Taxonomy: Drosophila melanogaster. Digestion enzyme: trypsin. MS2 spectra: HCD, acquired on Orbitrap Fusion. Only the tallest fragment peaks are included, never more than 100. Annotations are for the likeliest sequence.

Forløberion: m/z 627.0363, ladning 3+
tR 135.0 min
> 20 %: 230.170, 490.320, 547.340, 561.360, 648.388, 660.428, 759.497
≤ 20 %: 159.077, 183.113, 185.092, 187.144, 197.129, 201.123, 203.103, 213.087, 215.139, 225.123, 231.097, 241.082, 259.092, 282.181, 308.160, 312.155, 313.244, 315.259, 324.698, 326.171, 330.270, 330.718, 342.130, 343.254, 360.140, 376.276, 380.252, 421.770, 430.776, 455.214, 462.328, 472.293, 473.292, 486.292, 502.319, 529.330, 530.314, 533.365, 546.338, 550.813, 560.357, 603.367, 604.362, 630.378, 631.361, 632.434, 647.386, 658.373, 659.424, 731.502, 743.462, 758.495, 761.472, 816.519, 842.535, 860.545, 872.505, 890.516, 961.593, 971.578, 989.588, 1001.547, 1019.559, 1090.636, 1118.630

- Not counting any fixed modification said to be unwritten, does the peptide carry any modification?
  Yes. The peptide carries the following: a TMT 6/10/11-plex tag on the N-terminus and a TMT 6/10/11-plex tag on K13.

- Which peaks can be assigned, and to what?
  * 376.276 = y1 +K(+229.16)
* 547.340 = y3 +GN
* 648.388 = y4 +T
* 324.698 = y4^2
* 761.472 = y5 +L
* 890.516 = y6 +E
* 1019.559 = y7 +E
* 343.254 = b1 +(+229.16)-L
* 490.320 = b2 +F
* 561.360 = b3 +A
* 660.428 = b4 +V
* 759.497 = b5 +V
* 860.545 = b6 +T
* 989.588 = b7 +E
* 1118.630 = b8 +E
* 473.292 = y2-NH3
* 529.330 = y3-H2O
* 530.314 = y3-NH3
* 630.378 = y4-H2O
* 631.361 = y4-NH3
* 743.462 = y5-H2O
* 872.505 = y6-H2O
* 1001.547 = y7-H2O
* 842.535 = b6-H2O
* 971.578 = b7-H2O
* 315.259 = a1
* 462.328 = a2
* 533.365 = a3
* 632.434 = a4
* 731.502 = a5
* 961.593 = a7
* 1090.636 = a8
* 159.077 = internal TG
* 183.113 = internal VT-H2O
* 187.144 = internal LT-CO
* 197.129 = internal LT-H2O
* 201.123 = internal VT
* 203.103 = internal TE-CO
* 213.087 = internal TE-H2O
* 215.139 = internal LT
* 231.097 = internal TE
* 241.082 = internal EE-H2O
* 259.092 = internal EE
* 342.130 = internal TEE-H2O
* 360.140 = internal TEE
* 230.170 = tag ion

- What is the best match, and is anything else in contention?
  (+229.16)-LFAVVTEELTGNK(+229.16) 0.99

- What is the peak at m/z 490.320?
  m/z 490.320 is labelled b2, which refers to the first 2 residues (LF), charge 1+.